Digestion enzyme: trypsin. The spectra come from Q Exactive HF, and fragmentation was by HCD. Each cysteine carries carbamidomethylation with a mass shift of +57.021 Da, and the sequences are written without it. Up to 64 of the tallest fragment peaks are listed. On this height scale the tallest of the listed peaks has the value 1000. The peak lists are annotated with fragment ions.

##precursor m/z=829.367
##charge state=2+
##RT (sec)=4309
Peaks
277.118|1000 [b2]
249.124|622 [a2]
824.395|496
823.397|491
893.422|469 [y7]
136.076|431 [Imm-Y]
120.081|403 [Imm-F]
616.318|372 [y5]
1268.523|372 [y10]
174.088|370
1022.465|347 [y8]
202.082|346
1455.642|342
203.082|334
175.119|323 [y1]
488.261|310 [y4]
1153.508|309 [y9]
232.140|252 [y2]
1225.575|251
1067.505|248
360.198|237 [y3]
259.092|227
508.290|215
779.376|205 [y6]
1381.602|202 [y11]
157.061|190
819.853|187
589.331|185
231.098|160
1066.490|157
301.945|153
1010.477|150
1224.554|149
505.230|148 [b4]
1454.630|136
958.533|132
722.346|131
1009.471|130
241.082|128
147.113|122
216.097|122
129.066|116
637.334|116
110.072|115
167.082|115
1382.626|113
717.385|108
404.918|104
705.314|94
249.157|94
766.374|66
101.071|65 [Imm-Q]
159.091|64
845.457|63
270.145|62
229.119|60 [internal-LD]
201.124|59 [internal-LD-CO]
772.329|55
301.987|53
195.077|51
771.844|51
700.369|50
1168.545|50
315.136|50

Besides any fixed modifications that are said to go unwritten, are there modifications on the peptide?
None.

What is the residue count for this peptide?
It has 13 residues.

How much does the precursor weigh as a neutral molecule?
With 1.00728 as the proton mass, (m/z − 1.00728) × 2 = 1656.719 Da.

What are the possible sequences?
FELDMENYQQQGR
ID confidence: confident

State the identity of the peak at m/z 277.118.
Assignment for m/z 277.118: b2, i.e. the first 2 residues (FE), charge 1+.

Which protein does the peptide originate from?
Oligopeptide transporter 2 (OPT2, O04514), residues 341 to 353.